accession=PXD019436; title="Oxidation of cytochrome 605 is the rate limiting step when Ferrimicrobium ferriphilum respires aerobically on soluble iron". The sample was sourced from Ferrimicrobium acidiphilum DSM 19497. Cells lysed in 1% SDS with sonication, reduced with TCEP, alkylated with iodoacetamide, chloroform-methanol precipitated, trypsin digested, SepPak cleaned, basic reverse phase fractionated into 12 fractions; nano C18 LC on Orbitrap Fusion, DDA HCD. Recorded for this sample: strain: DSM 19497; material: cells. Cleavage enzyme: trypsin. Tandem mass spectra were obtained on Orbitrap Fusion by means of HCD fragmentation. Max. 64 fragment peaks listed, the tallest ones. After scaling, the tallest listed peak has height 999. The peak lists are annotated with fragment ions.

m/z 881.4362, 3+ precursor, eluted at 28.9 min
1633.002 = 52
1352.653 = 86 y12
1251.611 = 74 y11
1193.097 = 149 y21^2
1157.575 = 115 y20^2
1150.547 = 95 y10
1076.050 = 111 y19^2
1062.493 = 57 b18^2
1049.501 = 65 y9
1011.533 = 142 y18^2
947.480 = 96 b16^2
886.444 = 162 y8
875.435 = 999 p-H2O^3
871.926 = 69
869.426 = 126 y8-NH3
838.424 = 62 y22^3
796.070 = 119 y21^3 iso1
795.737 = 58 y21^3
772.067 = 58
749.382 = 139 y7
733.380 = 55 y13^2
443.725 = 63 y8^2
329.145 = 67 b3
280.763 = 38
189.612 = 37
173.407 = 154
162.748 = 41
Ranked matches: {"EQAYEKDTLVLTTTYHTETGSVR": "99%"}
Calculated monoisotopic mass: 2641.2871 Da
Error: -0.1 ppm
Intensity explained: 86%
Cleavages seen: 13 of 22
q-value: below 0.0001
From protein: Trehalase (FEAC_05640, A0A0D8FX71)
Protein's organism: Ferrimicrobium acidiphilum
Order not shown by the fragments: K6-V10, T17-E18, T19-R23